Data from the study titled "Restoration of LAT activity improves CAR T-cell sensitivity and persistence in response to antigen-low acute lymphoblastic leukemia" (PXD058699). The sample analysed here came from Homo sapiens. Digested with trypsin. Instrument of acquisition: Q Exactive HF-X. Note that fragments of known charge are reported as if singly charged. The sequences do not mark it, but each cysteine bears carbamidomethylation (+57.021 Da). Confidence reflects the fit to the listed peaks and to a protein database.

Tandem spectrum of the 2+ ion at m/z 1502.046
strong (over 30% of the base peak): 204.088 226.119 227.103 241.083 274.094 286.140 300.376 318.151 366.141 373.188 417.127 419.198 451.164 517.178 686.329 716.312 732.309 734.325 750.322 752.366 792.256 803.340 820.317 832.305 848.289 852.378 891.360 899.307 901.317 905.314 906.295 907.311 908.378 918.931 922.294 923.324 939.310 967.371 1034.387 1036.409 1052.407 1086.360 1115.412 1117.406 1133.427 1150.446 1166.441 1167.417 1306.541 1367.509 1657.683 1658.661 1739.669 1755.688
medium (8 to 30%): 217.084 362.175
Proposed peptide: DDGEM(+15.99)GGNFLNPFQSESYS(+79.97)PSMTMS(+79.97)V
Conf.: favoured, 80%
Peak identities: 318.151 = y3-H3PO4, 373.188 = internal PFQ, 417.127 = b4, 419.198 = y4-H3PO4, 517.178 = y4, 734.325 = y7-H3PO4, 792.256 = b8, 832.305 = y7, 901.317 = y8-H3PO4, 922.294 = b9-NH3, 939.310 = b9, 1034.387 = b10-H2O, 1052.407 = b10, 1166.441 = b11, 1367.509 = y12-H3PO4, 1739.669 = y15-H3PO4